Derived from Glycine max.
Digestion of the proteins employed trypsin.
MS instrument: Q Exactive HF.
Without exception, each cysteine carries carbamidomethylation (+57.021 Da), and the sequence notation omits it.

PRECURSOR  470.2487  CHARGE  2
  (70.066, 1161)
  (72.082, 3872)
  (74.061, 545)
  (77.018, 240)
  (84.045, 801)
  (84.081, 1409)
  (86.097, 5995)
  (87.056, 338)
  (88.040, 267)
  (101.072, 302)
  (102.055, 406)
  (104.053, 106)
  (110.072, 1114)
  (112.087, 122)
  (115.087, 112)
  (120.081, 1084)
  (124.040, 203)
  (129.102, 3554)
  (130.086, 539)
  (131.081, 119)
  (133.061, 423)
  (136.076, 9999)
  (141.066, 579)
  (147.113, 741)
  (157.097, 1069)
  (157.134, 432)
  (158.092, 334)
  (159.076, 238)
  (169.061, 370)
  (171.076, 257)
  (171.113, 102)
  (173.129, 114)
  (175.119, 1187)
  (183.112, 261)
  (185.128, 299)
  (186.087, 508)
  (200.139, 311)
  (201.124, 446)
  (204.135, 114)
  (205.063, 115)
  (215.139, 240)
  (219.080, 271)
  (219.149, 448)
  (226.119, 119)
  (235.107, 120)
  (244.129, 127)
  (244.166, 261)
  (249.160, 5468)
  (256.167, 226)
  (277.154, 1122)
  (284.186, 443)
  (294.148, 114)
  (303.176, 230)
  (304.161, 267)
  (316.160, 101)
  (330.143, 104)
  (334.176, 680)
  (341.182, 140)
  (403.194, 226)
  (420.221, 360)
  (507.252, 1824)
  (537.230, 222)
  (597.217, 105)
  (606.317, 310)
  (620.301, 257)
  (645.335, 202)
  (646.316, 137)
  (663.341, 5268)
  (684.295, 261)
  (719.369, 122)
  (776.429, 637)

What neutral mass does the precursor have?
938.483 Da, the result of (m/z minus 1.00728) times 2.

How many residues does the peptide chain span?
It has 9 residues.

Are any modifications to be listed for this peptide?
No, there is none to report.

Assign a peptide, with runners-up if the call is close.
YLGVSSSAR
P(correct): 0.99
Other candidates: none close

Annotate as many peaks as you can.
- 175.119: y1
- 420.221: y4
- 507.252: y5
- 606.317: y6
- 663.341: y7
- 776.429: y8
- 277.154: b2
- 334.176: b3
- 158.092: y1-17
- 403.194: y4-17
- 645.335: y7-18
- 646.316: y7-17
- 249.160: a2
- 129.102: internal GV-28
- 131.081: internal SA-28
- 141.066: internal SA-18
- 157.097: internal GV
- 159.076: internal SA
- 171.113: internal LG
- 226.119: internal GVS-18
- 244.129: internal GVS
- 72.082: V immonium
- 86.097: L/I immonium
- 112.087: R-17 immonium
- 136.076: Y immonium

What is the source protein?
cysteine desulfurase (LOC100500160, A0A368UHM9), residues 430 to 438 (shared; other genes: 2).

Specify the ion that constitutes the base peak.
mz=136.076; ion=Y immonium; description=the immonium ion of tyrosine